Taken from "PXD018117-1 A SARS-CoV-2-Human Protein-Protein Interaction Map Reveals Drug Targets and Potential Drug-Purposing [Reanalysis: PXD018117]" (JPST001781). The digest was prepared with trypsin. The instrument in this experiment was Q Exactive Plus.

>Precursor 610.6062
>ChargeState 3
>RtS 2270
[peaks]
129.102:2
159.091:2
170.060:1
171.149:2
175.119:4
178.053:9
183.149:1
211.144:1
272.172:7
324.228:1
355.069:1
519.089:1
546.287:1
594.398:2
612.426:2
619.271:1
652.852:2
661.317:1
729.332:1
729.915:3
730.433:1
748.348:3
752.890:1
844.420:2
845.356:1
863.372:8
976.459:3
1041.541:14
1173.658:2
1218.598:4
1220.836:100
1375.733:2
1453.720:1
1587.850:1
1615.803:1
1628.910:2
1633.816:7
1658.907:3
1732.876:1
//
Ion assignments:
y1 175.119
y4 546.287
y5 661.317
y6 748.348
y7 863.372
y8 976.459
y7-H2O 845.356
Putative IDs: {"TDASSASSFLDSDELER": "probable"}
PTMs: none
Mass error: +0.3 ppm
Share of listed intensity explained: 11%
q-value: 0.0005
Measured neutral mass: 1828.797 Da